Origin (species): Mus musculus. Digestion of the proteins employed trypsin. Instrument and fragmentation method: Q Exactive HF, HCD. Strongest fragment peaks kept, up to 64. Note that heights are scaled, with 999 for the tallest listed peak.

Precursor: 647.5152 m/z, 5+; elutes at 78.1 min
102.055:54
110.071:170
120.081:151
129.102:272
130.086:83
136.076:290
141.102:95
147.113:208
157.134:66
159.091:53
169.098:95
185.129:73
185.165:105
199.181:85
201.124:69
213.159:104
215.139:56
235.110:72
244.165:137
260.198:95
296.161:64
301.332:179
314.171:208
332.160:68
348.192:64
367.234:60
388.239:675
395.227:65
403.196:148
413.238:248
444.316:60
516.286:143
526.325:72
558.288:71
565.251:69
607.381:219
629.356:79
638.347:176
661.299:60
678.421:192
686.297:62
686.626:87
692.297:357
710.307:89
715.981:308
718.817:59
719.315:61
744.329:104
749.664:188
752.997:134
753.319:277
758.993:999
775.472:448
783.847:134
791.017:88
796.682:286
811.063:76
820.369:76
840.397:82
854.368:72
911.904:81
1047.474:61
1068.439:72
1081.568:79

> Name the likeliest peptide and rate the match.
QFRDEELEHHDTGLDHDAELAPAYALLK
Confidence: confident, 99%

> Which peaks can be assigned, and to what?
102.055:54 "imm. E"
110.071:170 "imm. H"
120.081:151 "imm. F"
129.102:272 "y1-H2O"
130.086:83 "y1-NH3"
136.076:290 "imm. Y"
141.102:95 "internal AP-CO"
147.113:208 "y1"
157.134:66 "internal LA-CO"
159.091:53 "n/a"
169.098:95 "internal AP"
185.129:73 "internal LA"
185.165:105 "n/a"
199.181:85 "n/a"
201.124:69 "n/a"
213.159:104 "n/a"
215.139:56 "n/a"
235.110:72 "n/a"
244.165:137 "n/a"
260.198:95 "y2"
296.161:64 "internal AEL-H2O"
301.332:179 "n/a"
314.171:208 "internal AEL"
332.160:68 "internal PAY"
348.192:64 "internal YAL"
367.234:60 "n/a"
388.239:675 "y7 2+"
395.227:65 "n/a"
403.196:148 "internal APAY"
413.238:248 "n/a"
444.316:60 "y4"
516.286:143 "internal PAYAL"
526.325:72 "n/a"
558.288:71 "n/a"
565.251:69 "n/a"
607.381:219 "y5"
629.356:79 "n/a"
638.347:176 "n/a"
661.299:60 "b10 2+"
678.421:192 "y6"
686.297:62 "n/a"
686.626:87 "n/a"
692.297:357 "b17 3+"
710.307:89 "b11-NH3 2+"
715.981:308 "b18 3+"
718.817:59 "b11 2+"
719.315:61 "b11 2+ 13C"
744.329:104 "n/a"
749.664:188 "n/a"
752.997:134 "n/a"
753.319:277 "n/a"
758.993:999 "b19 3+"
775.472:448 "y7"
783.847:134 "n/a"
791.017:88 "n/a"
796.682:286 "b20 3+"
811.063:76 "n/a"
820.369:76 "b21 3+"
840.397:82 "n/a"
854.368:72 "n/a"
911.904:81 "b15 2+"
1047.474:61 "b8"
1068.439:72 "n/a"
1081.568:79 "n/a"

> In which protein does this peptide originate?
NADPH-dependent 3-demethoxyubiquinone 3-hydroxylase, mitochondrial (Coq7, P97478), residues 173 to 200.

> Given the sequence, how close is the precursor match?
-0.9 ppm, based on a calculated m/z of 647.5158.

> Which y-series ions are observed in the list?
y1, y2, y4, y5, y6 and y7.